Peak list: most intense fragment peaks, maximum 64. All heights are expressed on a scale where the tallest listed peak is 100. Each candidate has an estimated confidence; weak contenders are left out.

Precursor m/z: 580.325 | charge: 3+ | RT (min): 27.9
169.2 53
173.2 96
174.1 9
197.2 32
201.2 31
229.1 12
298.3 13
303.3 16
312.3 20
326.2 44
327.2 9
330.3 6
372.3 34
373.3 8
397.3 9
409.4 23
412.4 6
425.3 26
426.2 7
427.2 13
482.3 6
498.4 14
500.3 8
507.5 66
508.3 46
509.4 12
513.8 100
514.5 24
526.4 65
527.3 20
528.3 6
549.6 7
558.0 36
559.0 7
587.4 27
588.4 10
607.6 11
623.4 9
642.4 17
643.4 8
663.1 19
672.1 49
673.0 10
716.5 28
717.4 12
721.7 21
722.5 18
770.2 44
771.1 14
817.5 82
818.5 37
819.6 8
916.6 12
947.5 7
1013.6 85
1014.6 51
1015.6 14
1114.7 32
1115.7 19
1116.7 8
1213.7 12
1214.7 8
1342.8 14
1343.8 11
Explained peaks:
* 372.3 = y3
* 500.3 = y4
* 587.4 = y5
* 716.5 = y6
* 817.5 = y7
* 409.4 = y7(2+)
* 916.6 = y8
* 1013.6 = y9
* 507.5 = y9(2+)
* 1114.7 = y10
* 558.0 = y10(2+)
* 1213.7 = y11
* 607.6 = y11(2+)
* 1342.8 = y12
* 672.1 = y12(2+)
* 721.7 = y13(2+)
* 770.2 = y14(2+)
* 513.8 = y14(3+)
* 201.2 = b2
* 298.3 = b3
* 397.3 = b4
* 526.4 = b5
* 412.4 = b8(2+)
* 482.3 = y4-18
* 663.1 = y12-18(2+)
* 173.2 = a2
* 498.4 = y9-18(2+) or a5
* 373.3 = y3 M+1
* 527.3 = b5 M+1
* 588.4 = y5 M+1
* 717.4 = y6 M+1
* 818.5 = y7 M+1
* 1014.6 = y9 M+1
* 1115.7 = y10 M+1
* 1214.7 = y11 M+1
* 1343.8 = y12 M+1
Shortlist:
* TVPVEVTPVTESKPQK | near certain
PTMs: none; Elemental formula: C77H131N19O26; Share of listed intensity explained: 71%; Bond coverage: 12 of 15; Measured neutral mass: 1737.953 Da

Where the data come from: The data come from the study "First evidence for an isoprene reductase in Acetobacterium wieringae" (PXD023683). Digestion enzyme: trypsin. The measurements used Orbitrap Fusion Lumos as the mass spectrometer and HCD for fragmentation. MS2 resolution: low (0.5 m/z tolerance).